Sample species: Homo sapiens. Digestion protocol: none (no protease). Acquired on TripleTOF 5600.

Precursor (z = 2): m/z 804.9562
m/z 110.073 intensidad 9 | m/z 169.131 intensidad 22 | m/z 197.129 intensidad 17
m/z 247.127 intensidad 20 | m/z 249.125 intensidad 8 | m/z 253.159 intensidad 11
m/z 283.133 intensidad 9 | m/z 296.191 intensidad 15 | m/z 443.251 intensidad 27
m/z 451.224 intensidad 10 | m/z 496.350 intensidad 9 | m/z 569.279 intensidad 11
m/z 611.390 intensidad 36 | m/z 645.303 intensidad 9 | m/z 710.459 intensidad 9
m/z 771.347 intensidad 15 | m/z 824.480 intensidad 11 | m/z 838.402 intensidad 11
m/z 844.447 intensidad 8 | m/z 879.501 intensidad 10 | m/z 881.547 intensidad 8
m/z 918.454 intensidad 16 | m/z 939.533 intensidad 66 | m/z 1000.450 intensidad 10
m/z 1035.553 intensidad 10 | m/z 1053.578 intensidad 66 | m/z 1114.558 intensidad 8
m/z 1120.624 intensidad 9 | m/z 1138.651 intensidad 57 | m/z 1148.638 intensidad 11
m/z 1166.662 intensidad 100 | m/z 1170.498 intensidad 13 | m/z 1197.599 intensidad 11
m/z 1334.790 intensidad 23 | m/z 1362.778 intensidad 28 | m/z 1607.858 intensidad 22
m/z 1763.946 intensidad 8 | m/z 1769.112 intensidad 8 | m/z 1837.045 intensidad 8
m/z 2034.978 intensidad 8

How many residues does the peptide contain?
14 residues in total.

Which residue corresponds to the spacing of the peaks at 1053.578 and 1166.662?
They sit 113.084 apart, and that matches leucine or isoleucine (L/I) (residue mass 113.084).

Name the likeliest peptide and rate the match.
IRILDVNDNIPVVE
How sure: 0.99

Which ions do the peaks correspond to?
169.131 → int. PV-CO
197.129 → int. PV
247.127 → y2
253.159 → b2-NH3
443.251 → y4
496.350 → b4
611.390 → b5
710.459 → b6
824.480 → b7
939.533 → b8
1035.553 → b9-H2O
1053.578 → b9
1138.651 → a10
1148.638 → b10-H2O
1166.662 → b10
1334.790 → a12
1362.778 → b12